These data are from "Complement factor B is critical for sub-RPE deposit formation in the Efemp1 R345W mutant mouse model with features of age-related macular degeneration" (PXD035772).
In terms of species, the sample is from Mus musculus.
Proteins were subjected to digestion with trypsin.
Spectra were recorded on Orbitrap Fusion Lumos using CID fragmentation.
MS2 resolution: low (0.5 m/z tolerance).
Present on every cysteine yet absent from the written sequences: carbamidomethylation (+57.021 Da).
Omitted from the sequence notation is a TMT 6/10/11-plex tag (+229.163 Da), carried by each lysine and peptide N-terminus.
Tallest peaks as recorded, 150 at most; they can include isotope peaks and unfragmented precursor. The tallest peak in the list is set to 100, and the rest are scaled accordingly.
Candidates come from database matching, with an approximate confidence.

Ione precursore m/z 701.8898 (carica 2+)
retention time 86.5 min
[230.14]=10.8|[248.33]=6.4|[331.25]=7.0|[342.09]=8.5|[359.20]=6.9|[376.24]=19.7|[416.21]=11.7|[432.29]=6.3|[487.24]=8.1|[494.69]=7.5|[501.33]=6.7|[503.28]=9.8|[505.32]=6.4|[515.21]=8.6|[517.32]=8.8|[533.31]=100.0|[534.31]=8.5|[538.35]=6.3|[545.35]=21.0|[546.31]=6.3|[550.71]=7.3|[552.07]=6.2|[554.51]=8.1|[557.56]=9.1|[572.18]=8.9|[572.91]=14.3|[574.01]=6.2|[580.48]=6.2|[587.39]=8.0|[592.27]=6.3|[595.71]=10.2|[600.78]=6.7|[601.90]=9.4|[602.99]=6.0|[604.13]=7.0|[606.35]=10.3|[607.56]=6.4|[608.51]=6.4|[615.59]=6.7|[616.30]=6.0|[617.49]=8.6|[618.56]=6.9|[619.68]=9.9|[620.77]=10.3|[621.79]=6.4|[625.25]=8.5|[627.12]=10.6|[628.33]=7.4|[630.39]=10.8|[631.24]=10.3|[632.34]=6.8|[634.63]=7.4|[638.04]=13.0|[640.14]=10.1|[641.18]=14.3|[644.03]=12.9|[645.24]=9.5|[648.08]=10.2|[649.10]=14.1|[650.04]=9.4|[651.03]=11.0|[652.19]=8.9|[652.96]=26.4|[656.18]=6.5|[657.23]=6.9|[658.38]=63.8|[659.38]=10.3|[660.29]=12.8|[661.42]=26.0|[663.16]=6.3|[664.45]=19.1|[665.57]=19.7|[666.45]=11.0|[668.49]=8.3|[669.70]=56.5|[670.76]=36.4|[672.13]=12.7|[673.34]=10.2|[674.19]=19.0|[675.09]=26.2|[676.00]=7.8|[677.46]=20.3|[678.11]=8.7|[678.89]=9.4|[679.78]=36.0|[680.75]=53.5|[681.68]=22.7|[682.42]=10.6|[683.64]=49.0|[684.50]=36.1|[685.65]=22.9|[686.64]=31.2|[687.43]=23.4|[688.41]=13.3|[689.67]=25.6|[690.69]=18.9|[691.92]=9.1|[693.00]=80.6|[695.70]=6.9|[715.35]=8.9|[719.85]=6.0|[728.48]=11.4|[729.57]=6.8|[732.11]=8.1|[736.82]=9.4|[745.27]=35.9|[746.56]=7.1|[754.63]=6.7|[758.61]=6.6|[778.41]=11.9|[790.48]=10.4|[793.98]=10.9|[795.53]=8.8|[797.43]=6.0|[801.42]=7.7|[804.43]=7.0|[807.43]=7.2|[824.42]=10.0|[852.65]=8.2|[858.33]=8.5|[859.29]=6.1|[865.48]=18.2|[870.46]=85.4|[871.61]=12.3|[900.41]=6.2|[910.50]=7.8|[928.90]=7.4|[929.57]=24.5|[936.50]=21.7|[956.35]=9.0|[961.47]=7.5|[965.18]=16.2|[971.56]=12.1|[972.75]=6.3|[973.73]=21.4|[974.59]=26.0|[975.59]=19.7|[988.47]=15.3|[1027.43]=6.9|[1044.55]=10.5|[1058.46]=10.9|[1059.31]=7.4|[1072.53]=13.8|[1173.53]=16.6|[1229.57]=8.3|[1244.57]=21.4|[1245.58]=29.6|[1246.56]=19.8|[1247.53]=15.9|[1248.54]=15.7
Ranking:
- TTLLPDSSPSR (prob. 99%)
Formula: C57[13C]4H104N15[15N]O21; Calculated monoisotopic mass: 1401.7666 Da; Cleavages seen: 7 of 10; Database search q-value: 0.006; Neutral mass: 1401.765 Da; Residues the ladder does not order: P9-R11
What each peak is:
331.25: b1
359.20: y3
432.29: b2
517.32: a3
533.31: y5
534.31: y5 M+1
545.35: b3
546.31: b3 M+1
630.39: a4
648.08: y6
658.38: b4
659.38: b4 M+1
693.00: precursor-H2O++
745.27: y7
858.33: y8
870.46: b6
871.61: b6 M+1
971.56: y9
972.75: y9 M+1
1044.55: b8
1072.53: y10